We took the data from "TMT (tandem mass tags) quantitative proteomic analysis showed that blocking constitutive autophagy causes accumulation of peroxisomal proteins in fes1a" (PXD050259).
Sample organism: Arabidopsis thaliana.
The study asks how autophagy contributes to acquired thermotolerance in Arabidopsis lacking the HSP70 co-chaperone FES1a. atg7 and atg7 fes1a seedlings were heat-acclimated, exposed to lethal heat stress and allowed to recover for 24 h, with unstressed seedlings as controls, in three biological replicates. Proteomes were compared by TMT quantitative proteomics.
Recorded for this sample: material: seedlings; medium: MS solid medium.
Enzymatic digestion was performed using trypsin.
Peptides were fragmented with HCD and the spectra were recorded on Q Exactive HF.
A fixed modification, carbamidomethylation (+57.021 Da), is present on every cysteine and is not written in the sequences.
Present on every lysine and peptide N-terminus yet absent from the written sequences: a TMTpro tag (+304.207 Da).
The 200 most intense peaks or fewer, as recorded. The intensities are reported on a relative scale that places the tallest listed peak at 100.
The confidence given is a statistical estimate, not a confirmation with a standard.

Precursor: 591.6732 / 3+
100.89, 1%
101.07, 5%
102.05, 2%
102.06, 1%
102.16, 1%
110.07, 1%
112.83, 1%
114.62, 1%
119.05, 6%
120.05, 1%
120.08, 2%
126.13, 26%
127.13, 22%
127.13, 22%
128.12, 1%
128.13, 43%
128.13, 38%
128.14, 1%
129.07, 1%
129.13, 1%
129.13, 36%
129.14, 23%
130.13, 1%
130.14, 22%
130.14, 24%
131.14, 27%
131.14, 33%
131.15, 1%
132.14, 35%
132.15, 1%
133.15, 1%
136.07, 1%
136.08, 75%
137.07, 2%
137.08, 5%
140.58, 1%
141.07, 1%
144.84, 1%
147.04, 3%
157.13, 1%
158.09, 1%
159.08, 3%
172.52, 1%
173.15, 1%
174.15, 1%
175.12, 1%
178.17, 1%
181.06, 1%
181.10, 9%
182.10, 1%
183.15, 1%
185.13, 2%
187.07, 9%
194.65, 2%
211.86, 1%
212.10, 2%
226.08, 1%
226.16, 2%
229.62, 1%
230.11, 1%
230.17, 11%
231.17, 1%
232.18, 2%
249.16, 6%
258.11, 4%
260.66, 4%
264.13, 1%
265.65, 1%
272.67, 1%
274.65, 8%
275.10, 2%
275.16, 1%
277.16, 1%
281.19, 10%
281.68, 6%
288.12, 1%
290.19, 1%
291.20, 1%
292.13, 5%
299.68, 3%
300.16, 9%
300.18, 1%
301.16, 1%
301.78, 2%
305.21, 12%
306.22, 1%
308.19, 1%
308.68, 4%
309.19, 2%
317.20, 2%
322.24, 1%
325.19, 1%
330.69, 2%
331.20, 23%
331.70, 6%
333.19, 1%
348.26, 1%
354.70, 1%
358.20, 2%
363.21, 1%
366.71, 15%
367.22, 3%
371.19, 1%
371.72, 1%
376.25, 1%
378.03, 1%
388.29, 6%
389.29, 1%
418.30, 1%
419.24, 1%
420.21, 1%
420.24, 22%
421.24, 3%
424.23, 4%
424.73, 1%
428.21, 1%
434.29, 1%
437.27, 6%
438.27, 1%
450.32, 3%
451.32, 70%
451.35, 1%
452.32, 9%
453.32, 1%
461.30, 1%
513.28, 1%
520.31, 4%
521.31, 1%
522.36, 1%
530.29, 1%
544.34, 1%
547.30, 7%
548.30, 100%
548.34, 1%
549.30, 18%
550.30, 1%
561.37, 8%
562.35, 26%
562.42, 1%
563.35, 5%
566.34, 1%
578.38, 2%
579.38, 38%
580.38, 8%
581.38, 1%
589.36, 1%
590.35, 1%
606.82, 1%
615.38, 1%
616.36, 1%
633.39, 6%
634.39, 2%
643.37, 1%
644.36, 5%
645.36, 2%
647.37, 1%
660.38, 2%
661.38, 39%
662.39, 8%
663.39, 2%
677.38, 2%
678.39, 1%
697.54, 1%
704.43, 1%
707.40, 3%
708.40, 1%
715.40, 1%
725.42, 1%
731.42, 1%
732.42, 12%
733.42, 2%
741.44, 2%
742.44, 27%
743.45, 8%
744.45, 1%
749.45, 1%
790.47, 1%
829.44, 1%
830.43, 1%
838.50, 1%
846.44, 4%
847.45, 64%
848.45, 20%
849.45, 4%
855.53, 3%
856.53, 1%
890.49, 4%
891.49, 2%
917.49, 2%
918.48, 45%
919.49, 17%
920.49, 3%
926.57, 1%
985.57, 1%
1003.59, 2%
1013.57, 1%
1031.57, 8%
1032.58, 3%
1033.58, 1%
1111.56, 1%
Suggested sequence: DQLADALYQK [almost certain]
PTMs: only the fixed ones; Molecular formula: C67[13C]14H131N15[15N]4O24; Monoisotopic mass: 1771.9965 Da; Error: +0.7 ppm; Matched intensity: 83%; Bond coverage: 9 of 9; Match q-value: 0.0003
Peak assignments: 101.07 (imm(Q)), 126.13 (reporter), 127.13 (reporter), 127.13 (reporter), 128.12 (reporter), 128.13 (reporter), 128.13 (reporter), 128.14 (reporter), 129.13 (reporter), 129.13 (reporter), 129.14 (reporter), 130.13 (reporter), 130.14 (reporter), 130.14 (reporter), 131.14 (reporter), 131.14 (reporter), 131.15 (reporter), 132.14 (reporter), 132.15 (reporter), 133.15 (reporter), 136.08 (imm(Y)), 137.08 (imm(Y) isotope), 157.13 (int LA-CO), 159.08 (int AD-CO), 185.13 (int LA), 187.07 (int AD), 226.16 (y1++), 249.16 (int LY-CO), 258.11 (int ADA), 264.13 (int YQ-CO), 277.16 (int LY), 281.68 (y2-NH3++), 290.19 (y2++), 292.13 (int YQ), 300.16 (int LAD), 301.16 (int LAD isotope), 305.21 (whole tag), 306.22 (whole tag isotope), 363.21 (y3-NH3++), 371.19 (int LADA), 371.72 (y3++), 420.24 (b1+), 421.24 (b1+ isotope), 428.21 (int QLAD), 434.29 (y1-NH3+), 451.32 (y1+), 452.32 (y1+ isotope), 453.32 (y1+ 2nd isotope), 520.31 (a2+), 521.31 (a2+ isotope), 530.29 (b2-H2O+), 548.30 (b2+), 549.30 (b2+ isotope), 550.30 (b2+ 2nd isotope), 561.37 (y2-H2O+), 562.35 (y2-NH3+), 563.35 (y2-NH3+ isotope), 579.38 (y2+), 580.38 (y2+ isotope), 581.38 (y2+ 2nd isotope), 633.39 (a3+), 634.39 (a3+ isotope), 643.37 (b3-H2O+), 644.36 (b3-NH3+), 645.36 (b3-NH3+ isotope), 661.38 (b3+), 662.39 (b3+ isotope), 663.39 (b3+ 2nd isotope), 704.43 (a4+), 715.40 (b4-NH3+), 725.42 (y3-NH3+), 732.42 (b4+), 733.42 (b4+ isotope), 742.44 (y3+), 743.45 (y3+ isotope), 744.45 (y3+ 2nd isotope), 829.44 (b5-H2O+), 838.50 (y4-NH3+), 847.45 (b5+), 848.45 (b5+ isotope), 849.45 (b5+ 2nd isotope), 855.53 (y4+), 856.53 (y4+ isotope), 890.49 (a6+), 891.49 (a6+ isotope), 918.48 (b6+), 919.49 (b6+ isotope), 920.49 (b6+ 2nd isotope), 1031.57 (b7+), 1032.58 (b7+ isotope), 1033.58 (b7+ 2nd isotope)